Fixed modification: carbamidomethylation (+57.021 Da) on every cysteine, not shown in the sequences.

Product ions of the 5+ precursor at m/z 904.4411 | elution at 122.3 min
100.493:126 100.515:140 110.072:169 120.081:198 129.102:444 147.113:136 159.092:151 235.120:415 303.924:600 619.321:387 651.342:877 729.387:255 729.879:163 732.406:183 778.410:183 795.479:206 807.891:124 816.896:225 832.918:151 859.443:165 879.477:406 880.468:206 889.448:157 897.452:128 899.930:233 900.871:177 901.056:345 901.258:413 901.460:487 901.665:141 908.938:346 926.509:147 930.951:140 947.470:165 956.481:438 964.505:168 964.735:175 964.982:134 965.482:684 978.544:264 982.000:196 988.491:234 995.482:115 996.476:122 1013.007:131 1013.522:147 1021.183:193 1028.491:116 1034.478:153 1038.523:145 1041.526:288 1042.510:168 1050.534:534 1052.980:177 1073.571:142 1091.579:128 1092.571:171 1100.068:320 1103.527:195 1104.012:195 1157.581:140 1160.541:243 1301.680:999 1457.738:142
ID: HPQELLTSMDFHPVPSIIGVNTDECGWGVPMFMGLDHIIK
Match confidence: very likely, 90%
Elemental formula: C203H309N51O58S4
Theoretical neutral mass: 4517.1680 Da
Error: +0.2 ppm
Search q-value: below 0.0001
Residues the ladder does not order: H1-P2, Q3-V14, P15-S16, I18-G19, C25-W27, G28-V29, P30-M31, G34-I39
Identified fragments: y1 +K at 147.113 | y7 at 795.479 | y8 +M at 926.509 | y9 +F at 1073.571 | y11 +PM at 1301.680 | y11++ at 651.342 | y13 +GV at 1457.738 | y13++ at 729.387 | y16++ +CGW at 930.951 | y17++ +E at 995.482 | y18++ +D at 1052.980 | y19++ +T at 1103.527 | y20++ +N at 1160.541 | y24+++ at 901.460 | b2 +HP at 235.120 | b14++ at 816.896 | b16++ +PS at 908.938 | b17++ +I at 965.482 | b19++ +IG at 1050.534 | b20++ +V at 1100.068 | y1-H2O at 129.102 | b8-NH3 at 889.448 | b14-H2O++ at 807.891 | b16-H2O++ at 899.930 | b17-H2O++ at 956.481 | b18-H2O++ at 1013.007 | b18-NH3++ at 1013.522 | b19-H2O++ at 1041.526 | immonium H at 110.072 | immonium F at 120.081 | immonium W at 159.092

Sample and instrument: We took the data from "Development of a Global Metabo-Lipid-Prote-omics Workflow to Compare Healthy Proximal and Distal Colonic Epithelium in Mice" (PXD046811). The biological source of the sample is Mus musculus. Sample conditions: genotype: wild type; health: healthy. The proteins had been digested by trypsin. Acquisition: HCD on Q Exactive HF-X.